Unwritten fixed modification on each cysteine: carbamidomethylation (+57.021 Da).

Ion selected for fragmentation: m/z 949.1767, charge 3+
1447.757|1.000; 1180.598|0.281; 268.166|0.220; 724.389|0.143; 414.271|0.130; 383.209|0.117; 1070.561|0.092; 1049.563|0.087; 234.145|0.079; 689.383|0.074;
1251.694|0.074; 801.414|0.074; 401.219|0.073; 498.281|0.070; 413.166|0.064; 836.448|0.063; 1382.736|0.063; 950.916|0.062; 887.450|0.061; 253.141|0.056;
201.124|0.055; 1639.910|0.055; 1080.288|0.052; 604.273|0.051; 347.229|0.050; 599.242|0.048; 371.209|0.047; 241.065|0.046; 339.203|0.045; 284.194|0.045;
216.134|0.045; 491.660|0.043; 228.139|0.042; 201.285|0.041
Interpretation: LTWLADTPTAP[+15.9949]TIPAVMVNFDNLISK picked at isotope +1
Match confidence: 0.75
Lower-ranked matches: LTWLADTP[+15.9949]TAPTIPAVMVNFDNLISK picked at isotope +1 (confidence 0.15)
Taxon: Nematostella vectensis; Observed mass: 2844.508 Da (M+1 peak)
Matched peaks, assuming the first: 201.124: int. IS; 216.134: y(2)-H2O; 234.145: y(2); 268.166: int. PAV; 347.229: y(3); 371.209: int. WLA; 383.209: b(3)-H2O; 401.219: b(3); 689.383: y(6); 724.389: y(13)++; 801.414: b(7); 836.448: y(7); 1049.563: y(9); 1070.561: b(10); 1180.598: y(10); 1447.757: y(13)

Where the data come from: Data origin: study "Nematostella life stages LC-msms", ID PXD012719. Sample organism: Nematostella vectensis. enzyme=trypsin. Tandem mass spectra were obtained on Q Exactive. Peaks come from MaxQuant's processed lists, in which most multiply charged fragments are given as 1+.